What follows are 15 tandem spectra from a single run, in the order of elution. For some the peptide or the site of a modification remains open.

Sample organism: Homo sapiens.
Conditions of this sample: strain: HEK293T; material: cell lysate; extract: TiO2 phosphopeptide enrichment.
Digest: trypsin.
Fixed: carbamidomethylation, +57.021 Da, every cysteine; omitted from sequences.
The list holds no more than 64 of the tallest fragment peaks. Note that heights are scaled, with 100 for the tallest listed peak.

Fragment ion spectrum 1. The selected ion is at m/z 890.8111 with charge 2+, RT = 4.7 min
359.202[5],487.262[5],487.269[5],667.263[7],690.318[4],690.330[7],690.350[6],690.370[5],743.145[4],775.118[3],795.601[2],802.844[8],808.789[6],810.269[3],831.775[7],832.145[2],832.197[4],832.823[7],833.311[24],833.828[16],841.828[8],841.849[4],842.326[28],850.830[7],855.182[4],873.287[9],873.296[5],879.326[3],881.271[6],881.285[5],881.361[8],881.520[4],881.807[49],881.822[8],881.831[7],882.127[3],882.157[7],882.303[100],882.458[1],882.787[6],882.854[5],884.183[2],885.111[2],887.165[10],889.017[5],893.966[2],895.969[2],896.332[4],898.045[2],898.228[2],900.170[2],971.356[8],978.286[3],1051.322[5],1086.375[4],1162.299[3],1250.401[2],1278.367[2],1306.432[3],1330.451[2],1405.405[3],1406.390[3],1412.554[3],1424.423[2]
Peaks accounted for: y3 +PSR (359.20), y4 +Q (487.26), y8 (971.36), y9 +D (1086.38), b6 (810.27), b9-NH3 (1162.30), b11-NH3 (1405.41), p-H3PO4++ (841.83), p-H2O++ (881.81), p-NH3++ (882.30)
Best hit: QRS[Phospho]DQDSDS[Phospho]DQPSR
Match confidence: 60%
Close rivals: QRS[Phospho]DQDS[Phospho]DSDQPSR (25%)
Localization is not certain.
Neutral mass: 1779.608 Da

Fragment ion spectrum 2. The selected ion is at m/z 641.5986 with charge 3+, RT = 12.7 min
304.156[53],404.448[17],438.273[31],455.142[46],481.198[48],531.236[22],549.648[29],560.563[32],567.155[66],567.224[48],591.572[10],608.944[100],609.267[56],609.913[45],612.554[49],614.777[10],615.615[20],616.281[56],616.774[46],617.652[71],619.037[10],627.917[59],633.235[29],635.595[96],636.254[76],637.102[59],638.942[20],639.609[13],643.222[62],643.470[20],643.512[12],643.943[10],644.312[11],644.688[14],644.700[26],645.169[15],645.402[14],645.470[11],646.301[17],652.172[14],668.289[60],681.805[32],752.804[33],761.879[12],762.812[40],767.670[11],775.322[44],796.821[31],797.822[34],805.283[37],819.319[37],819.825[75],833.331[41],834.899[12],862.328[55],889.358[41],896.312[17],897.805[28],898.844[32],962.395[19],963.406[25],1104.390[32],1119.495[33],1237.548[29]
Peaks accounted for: y6 (805.28), y7++ +R (481.20), y9++ +GD (567.22), y14++ (819.32), b9 (962.40), b11++ +RN (616.77), y13-H2O++ (752.80), p-H3PO4+++ (608.94), p-H2O+++ (635.60), internal RNEY[Phospho] (643.22)
Best hit: ERDQGGFGDRNEY[Phospho]GSR
Match confidence: 90%
Molecular formula: C74H112N27O32P
Calculated monoisotopic mass: 1921.7704 Da
Neutral mass: 1921.774 Da

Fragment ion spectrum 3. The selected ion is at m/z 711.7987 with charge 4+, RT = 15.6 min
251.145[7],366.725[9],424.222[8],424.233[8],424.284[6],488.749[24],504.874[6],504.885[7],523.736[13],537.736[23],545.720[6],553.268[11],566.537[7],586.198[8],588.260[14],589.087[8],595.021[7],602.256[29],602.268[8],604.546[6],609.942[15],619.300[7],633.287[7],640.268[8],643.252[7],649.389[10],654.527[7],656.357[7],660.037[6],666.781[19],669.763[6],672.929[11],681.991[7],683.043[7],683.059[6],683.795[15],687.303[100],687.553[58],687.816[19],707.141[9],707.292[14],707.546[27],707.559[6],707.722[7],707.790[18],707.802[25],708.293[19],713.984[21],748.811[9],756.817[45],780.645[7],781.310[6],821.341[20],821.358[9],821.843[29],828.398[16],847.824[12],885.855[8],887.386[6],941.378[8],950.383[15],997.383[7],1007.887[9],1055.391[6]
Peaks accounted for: y6 (656.36), y8 +GD (828.40), y12++ (633.29), y14++ +SC (756.82), y14+++ (504.89), y15++ +E (821.34), y16++ +E (885.86), y17++ +E (950.38), y18++ +D (1007.89), b5 (649.39), b8++ +T[Phospho]DE (537.74), b9++ +E (602.26), b10++ +E (666.78), b13++ +SCD (847.82), b16+++ +NAH (672.93), y17-H2O++ (941.38), b7-H3PO4++ (424.22), b8-H3PO4++ (488.75), b9-H3PO4++ (553.27), b12-H2O++ (781.31), p-H3PO4++++ (687.30), p-H2O++++ (707.29), p-NH3++++ (707.55), p-H3PO4++++ iso1 (687.55), p-NH3++++ iso1 (707.79), y15++ iso1 (821.84)
Best hit: LHRIET[Phospho]DEEESCDNAHGDANQPAR
Match confidence: 90%
Molecular formula: C109H171N38O48PS
Calculated monoisotopic mass: 2843.1566 Da
Neutral mass: 2843.166 Da

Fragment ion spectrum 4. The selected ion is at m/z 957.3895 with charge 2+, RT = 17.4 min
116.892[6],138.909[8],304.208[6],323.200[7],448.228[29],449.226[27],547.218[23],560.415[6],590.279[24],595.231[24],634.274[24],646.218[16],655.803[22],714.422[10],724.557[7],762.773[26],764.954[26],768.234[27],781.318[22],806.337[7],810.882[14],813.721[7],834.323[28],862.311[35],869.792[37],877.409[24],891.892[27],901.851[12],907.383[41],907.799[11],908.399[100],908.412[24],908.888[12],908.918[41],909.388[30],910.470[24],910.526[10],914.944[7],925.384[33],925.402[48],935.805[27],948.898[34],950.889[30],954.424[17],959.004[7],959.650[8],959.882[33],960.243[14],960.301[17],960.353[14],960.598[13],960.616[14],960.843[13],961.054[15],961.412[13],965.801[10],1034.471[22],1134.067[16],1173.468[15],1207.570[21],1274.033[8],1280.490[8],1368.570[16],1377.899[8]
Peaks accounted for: y5 (634.27), y6 +M[Oxidation] (781.32), y12 (1368.57), b8 (862.31), b12 (1280.49), y9-H2O (1034.47), b5-H3PO4 (448.23), p-H3PO4++ (908.40), p-CH4SO++ (925.38)
Best hit: AHLGS[Phospho]SDNVATM[Oxidation]SNEER
Match confidence: 85%
Close rivals: none of these (15%)
Molecular formula: C71H117N24O34PS
Calculated monoisotopic mass: 1912.7622 Da
Neutral mass: 1912.764 Da

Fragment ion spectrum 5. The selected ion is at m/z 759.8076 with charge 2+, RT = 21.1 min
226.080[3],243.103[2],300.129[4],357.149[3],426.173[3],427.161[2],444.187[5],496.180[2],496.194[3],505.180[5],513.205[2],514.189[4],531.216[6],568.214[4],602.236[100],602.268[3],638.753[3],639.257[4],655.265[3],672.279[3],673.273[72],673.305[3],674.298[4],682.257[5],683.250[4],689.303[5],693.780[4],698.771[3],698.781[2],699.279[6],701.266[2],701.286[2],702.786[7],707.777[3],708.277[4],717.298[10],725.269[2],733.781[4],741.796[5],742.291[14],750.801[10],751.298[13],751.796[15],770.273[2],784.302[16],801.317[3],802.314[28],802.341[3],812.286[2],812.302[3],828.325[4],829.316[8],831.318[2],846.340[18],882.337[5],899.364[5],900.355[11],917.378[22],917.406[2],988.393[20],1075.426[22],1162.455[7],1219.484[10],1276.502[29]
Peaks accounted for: y3 +Y[Phospho]SR (505.18), y4 +P (602.24), y5 +A (673.27), y6 +E (802.31), y7 +W (988.39), y8 +S (1075.43), y9 +S (1162.46), y10 +G (1219.48), y11 +G (1276.50), y11++ (638.75), y12++ +Q (702.79), b3 +NQG (300.13), b4 +G (357.15), b5 +S (444.19), b6 +S (531.22), b7 +W (717.30), b8 +E (846.34), b9 +A (917.38), y5-H2O (655.27), y6-H2O (784.30), y12-H2O++ (693.78), b2-NH3 (226.08), b5-H2O (426.17), b5-NH3 (427.16), b6-H2O (513.21), b6-NH3 (514.19), b7-H2O (699.28), b8-H2O (828.33), b8-NH3 (829.32), b9-H2O (899.36), b9-NH3 (900.36), a7 (689.30), p-H2O++ (750.80), p-NH3++ (751.30), y11++ iso1 (639.26), p-NH3++ iso1 (751.80)
Best hit: NQGGSSWEAPY[Phospho]SR
Match confidence: 99%
Molecular formula: C61H88N19O25P
Calculated monoisotopic mass: 1517.5936 Da
Neutral mass: 1517.601 Da

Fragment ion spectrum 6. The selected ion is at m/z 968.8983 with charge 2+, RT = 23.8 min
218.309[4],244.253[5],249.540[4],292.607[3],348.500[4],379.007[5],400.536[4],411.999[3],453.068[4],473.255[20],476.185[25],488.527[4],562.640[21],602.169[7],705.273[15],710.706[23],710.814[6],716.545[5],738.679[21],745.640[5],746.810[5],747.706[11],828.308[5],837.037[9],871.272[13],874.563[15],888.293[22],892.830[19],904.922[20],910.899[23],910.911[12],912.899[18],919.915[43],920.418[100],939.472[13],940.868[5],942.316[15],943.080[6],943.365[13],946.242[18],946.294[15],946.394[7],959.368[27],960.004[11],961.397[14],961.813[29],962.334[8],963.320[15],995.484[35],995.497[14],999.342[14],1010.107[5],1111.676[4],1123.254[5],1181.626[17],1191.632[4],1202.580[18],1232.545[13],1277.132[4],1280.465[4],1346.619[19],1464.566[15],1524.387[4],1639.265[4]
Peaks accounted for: y4 (473.26), y10 (995.50), y13 +S[Phospho]LA (1346.62), b7 (871.27), b8 +A (942.32), b9 +G (999.34), b14 (1464.57), p-H3PO4++ (919.92)
Best hit: S[Phospho]HSQAS[Phospho]LAGPGPVDPSNR
Match confidence: 75%
Close rivals: S[Phospho]HS[Phospho]QASLAGPGPVDPSNR (10%); none of these (15%)
Localization is not certain.
Neutral mass: 1935.782 Da

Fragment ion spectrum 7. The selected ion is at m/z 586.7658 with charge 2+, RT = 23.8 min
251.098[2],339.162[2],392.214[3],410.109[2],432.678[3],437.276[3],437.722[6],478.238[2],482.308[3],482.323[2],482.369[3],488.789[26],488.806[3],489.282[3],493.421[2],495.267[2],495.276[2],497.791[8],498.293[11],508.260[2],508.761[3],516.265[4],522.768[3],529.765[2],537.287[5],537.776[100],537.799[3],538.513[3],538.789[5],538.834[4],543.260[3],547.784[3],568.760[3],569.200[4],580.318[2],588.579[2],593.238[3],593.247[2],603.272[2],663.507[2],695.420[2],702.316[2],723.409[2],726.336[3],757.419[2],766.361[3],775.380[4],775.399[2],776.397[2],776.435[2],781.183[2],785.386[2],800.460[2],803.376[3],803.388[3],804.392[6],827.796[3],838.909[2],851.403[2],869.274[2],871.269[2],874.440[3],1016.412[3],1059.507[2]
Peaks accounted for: y4 (482.31), y8++ (543.26), y7-H3PO4 (874.44), y7-H3PO4++ (437.72), b5-H3PO4 (593.25), b7-H3PO4 (803.38), p-H3PO4++ (537.78)
Best hit: SLS[Phospho]RS[Phospho]PLPR
Match confidence: 85%
Close rivals: S[Phospho]LSRS[Phospho]PLPR (5%)
Localization is not certain.
Molecular formula: C43H79N15O19P2
Calculated monoisotopic mass: 1171.5152 Da
Neutral mass: 1171.517 Da

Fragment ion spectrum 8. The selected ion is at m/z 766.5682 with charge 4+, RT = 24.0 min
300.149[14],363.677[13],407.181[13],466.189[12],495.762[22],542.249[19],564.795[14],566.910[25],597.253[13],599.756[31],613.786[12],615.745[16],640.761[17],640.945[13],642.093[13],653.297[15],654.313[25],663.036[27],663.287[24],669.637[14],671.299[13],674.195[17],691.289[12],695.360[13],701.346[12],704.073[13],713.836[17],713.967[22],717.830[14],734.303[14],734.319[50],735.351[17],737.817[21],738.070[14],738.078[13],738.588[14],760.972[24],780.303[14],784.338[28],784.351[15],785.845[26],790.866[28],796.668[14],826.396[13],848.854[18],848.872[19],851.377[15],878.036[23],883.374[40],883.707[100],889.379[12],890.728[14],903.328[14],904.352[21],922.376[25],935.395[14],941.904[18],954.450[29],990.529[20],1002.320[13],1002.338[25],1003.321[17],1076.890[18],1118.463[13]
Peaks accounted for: y9 (990.53), y9++ (495.76), y14++ (784.34), y15++ +E (848.85), y17++ +GE (941.90), y21+++ (780.30), b7 (654.31), b9 +AT (826.40), y14-H3PO4++ (735.35), b21-H2O++ (1076.89)
Best hit: VAEPGAEATS[Phospho]STGEESGS[Phospho]EHPPAVPMHNK
Match confidence: 20%
Close rivals: VAEPGAEATS[Phospho]STGEES[Phospho]GSEHPPAVPMHNK (20%); VAEPGAEATSS[Phospho]TGEESGS[Phospho]EHPPAVPMHNK (15%); VAEPGAEATSS[Phospho]TGEES[Phospho]GSEHPPAVPMHNK (10%); none of these (35%)
Localization is not certain.
Neutral mass: 3062.244 Da

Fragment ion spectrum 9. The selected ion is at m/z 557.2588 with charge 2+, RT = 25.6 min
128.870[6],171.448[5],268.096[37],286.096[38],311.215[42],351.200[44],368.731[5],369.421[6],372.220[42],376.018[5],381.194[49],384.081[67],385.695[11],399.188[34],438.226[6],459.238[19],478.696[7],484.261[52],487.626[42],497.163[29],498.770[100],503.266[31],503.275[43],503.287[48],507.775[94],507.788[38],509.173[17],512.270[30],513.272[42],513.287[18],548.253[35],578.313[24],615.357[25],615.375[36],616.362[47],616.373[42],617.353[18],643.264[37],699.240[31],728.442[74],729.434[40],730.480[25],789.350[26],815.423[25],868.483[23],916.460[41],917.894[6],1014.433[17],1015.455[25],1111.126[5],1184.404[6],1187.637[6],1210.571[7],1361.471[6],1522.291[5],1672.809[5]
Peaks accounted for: y5 (617.35), y8 +TES[Phospho] (1014.43), b4 (497.16), y7-H3PO4 (815.42), y8-H3PO4 (916.46), b4-H3PO4 (399.19), b5-H3PO4 (512.27), p-H2O++ (548.25)
Best hit: VTES[Phospho]IEDIK
Match confidence: 60%
Close rivals: VT[Phospho]ESIEDIK (30%)
Localization is not certain.
Neutral mass: 1112.503 Da

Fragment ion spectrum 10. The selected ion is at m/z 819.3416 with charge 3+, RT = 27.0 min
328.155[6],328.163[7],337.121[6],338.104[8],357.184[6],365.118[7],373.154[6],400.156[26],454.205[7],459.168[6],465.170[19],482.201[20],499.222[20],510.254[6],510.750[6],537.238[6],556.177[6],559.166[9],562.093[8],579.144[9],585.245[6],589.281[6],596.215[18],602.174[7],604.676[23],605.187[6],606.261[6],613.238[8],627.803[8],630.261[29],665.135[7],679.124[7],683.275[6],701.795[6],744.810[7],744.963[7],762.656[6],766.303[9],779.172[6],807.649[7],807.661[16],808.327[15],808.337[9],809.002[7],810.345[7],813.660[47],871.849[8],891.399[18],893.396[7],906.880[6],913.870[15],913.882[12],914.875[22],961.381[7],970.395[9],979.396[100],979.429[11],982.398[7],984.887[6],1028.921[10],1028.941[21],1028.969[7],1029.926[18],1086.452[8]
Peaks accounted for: y6 (606.26), y9 +PST (891.40), y10++ +K (510.25), y16++ (913.87), y17++ +M (979.40), y18++ +V (1028.92), b4 (400.16), b5 +V (499.22), b6 +M (630.26), y17-H2O++ (970.40), b5-NH3 (482.20), b6-NH3 (613.24), p-NH3+++ (813.66), internal NNV (328.16)
Best hit: GNNNVMSNYEAY[Phospho]KPSTGAMGDR
Match confidence: 45%
Close rivals: GNNNVMSNY[Phospho]EAYKPSTGAMGDR (40%)
Localization is not certain.
Neutral mass: 2455.003 Da

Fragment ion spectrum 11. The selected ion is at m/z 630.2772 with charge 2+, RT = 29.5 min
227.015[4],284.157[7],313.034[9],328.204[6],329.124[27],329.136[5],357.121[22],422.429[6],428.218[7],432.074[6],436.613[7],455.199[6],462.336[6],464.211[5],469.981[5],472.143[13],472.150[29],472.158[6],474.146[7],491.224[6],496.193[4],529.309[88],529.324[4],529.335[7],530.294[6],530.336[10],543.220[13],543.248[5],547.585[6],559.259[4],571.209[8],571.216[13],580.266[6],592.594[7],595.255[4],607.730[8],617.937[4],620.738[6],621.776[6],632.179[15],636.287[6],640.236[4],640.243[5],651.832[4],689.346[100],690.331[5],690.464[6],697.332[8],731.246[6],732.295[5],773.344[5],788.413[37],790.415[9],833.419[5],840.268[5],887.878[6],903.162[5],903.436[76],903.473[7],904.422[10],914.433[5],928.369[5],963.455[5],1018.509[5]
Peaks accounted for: y5 (529.31), y6 +C (689.35), y7 +V (788.41), y8 +D (903.44), b2 +Y[Phospho]L (357.12), b3 +D (472.15), b4 +V (571.22), b5 +C (731.25), a2 (329.12), a4 (543.22)
Best hit: Y[Phospho]LDVCPVSAR
Match confidence: 90%
Molecular formula: C51H83N14O19PS
Calculated monoisotopic mass: 1258.5417 Da
Neutral mass: 1258.540 Da

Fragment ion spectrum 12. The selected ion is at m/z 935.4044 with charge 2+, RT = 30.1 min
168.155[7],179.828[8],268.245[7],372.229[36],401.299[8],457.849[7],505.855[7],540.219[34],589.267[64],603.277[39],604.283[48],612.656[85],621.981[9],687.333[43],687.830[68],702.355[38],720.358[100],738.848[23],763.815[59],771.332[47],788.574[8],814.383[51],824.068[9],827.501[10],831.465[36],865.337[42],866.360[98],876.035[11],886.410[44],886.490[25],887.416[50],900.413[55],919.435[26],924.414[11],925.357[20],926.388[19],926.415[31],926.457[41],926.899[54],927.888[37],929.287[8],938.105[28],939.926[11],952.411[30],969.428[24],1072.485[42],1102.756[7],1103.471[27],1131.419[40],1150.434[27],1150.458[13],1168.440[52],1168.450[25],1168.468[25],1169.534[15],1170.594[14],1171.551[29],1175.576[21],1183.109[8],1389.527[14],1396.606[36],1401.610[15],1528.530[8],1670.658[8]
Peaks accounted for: y3 +PQK (372.23), y6 +YYS[Phospho] (865.34), y9 +ESS (1168.45), y12++ +MQV (763.82), b5 (603.28), b6 +V (702.36), y9-H2O (1150.43), y10-H3PO4 (1169.53), b8-H2O (900.41), p-H3PO4++ (886.41), p-H2O++ (926.39), p-NH3++ (926.90)
Best hit: LTEMQVESSYYS[Phospho]PQK
Match confidence: 55%
Close rivals: LTEMQVESSY[Phospho]YSPQK (15%); LTEMQVESSYY[Phospho]SPQK (15%); none of these (15%)
Localization is not certain.
Neutral mass: 1868.794 Da

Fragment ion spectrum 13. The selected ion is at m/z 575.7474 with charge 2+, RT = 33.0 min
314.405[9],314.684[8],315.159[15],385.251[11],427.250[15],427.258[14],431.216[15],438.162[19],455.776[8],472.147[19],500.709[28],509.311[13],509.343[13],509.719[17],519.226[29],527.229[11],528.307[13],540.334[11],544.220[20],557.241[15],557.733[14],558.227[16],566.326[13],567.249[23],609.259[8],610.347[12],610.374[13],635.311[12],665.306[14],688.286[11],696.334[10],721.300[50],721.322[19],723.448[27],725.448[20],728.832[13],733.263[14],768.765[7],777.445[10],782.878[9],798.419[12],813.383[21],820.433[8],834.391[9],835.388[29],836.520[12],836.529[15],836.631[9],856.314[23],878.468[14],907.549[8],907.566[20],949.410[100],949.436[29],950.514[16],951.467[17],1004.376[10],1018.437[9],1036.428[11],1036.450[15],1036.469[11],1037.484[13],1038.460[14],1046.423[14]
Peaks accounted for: y5 (721.30), y6 +L (834.39), y7 +D (949.41), y8 +S (1036.45), b8 (1004.38), y8-H2O (1018.44), y8-H2O++ (509.72), b7-NH3 (856.31), internal DLY[Phospho] (472.15), internal LY[Phospho]SI (557.24)
Best hit: NSDLY[Phospho]SIMK
Match confidence: 98%
Molecular formula: C46H76N11O19PS
Calculated monoisotopic mass: 1149.4777 Da
Neutral mass: 1149.480 Da

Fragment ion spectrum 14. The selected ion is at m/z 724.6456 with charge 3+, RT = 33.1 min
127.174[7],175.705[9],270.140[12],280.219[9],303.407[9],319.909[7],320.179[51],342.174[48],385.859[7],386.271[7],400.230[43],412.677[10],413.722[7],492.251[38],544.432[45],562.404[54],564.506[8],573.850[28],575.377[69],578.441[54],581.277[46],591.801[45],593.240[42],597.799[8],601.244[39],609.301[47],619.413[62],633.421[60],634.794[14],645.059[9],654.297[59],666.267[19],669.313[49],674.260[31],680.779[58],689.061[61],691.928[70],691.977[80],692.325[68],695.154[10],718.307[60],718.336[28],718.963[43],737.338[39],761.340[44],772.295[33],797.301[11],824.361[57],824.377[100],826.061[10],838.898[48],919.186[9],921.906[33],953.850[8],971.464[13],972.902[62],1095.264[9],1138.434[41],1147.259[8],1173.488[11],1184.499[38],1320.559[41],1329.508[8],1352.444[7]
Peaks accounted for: y3 +PQR (400.23), y6 +GVT[Phospho] (737.34), y7 +S (824.36), y10 +SDF (1173.49), y16++ (972.90), b4 (342.17), b11++ (601.24), b13++ +FS (718.31), y6-H3PO4++ (320.18), b12-NH3++ (666.27), b13-H3PO4++ (669.31), p-H3PO4+++ (691.98), p-NH3+++ (718.96)
Best hit: GGLNT[Phospho]PLHESDFSGVT[Phospho]PQR
Match confidence: 45%
Close rivals: GGLNTPLHES[Phospho]DFSGVT[Phospho]PQR (40%); none of these (15%)
Localization is not certain.
Neutral mass: 2170.915 Da

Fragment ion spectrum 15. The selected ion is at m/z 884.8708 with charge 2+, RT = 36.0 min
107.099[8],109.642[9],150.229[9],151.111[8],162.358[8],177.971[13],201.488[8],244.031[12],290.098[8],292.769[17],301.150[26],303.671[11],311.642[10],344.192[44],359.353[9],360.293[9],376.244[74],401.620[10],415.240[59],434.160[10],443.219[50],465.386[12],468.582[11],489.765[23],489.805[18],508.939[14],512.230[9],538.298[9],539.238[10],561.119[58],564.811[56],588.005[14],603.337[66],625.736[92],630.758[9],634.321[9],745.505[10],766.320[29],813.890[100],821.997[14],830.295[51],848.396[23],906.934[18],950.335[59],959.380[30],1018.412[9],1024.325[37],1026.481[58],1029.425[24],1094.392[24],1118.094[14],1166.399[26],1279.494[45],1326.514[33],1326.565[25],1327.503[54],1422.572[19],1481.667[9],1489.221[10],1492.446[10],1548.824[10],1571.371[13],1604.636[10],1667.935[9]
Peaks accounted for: y5 (603.34), y10 (1326.51), b6 (443.22), b11 (1166.40), b12 +L (1279.49), b15-H2O (1604.64)
Best hit: AAGSGVSDYDY[Phospho]LDLDK
Match confidence: 35%
Close rivals: AAGSGVSDY[Phospho]DYLDLDK (25%); none of these (40%)
Localization is not certain.
Neutral mass: 1767.727 Da